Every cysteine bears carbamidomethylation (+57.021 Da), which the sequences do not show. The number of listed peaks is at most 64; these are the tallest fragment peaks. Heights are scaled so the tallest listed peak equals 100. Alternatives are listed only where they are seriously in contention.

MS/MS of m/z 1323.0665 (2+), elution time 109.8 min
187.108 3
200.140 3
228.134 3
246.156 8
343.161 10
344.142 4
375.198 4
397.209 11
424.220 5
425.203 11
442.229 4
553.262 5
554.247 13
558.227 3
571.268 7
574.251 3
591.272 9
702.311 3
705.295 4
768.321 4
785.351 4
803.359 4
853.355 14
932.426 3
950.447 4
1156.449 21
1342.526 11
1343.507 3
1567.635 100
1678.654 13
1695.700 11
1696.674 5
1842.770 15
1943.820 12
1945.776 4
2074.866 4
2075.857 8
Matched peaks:
ion	m/z
y2	246.156
y3	375.198
y5	591.272
y7	853.355
y10	1156.449
y11	1342.526
y13	1567.635
y14	1695.700
y15	1842.770
y16	1943.820
y17	2074.866
b2	228.134
b3	343.161
b4	442.229
b5	571.268
b6	702.311
b7	803.359
y5-NH3	574.251
y6-NH3	705.295
y14-NH3	1678.654
b4-H2O	424.220
b4-NH3	425.203
b5-H2O	553.262
b5-NH3	554.247
b7-H2O	785.351
b8-H2O	932.426
a2	200.140
y17 iso1	2075.857
Sequences that fit: {"QVDVEMTFQPQWGMDMMSEEAR": "99%"}
Mods: none
Formula: C111H169N29O38S4
Theoretical neutral mass: 2644.1066 Da
Precursor mass error: +4.5 ppm
Intensity explained: 89%
Bond coverage: 14 of 21
Organism: Paracoccus denitrificans
Observed mass: 2644.118 Da
Order not fixed by the main ion series: Q1-V2, P10-Q11, G13-D15, S18-E19, A21-R22

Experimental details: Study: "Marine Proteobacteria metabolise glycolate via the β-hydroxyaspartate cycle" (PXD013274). Source species: Paracoccus denitrificans PD1222. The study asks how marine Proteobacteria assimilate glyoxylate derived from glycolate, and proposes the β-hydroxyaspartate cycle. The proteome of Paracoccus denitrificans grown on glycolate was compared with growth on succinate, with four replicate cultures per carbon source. The sample: strain: PD1222; material: cells; time: mid-exponential phase; extract: SDS lysate, tryptic peptides (SP3). Digestion enzyme: trypsin. Instrument of acquisition: Q Exactive.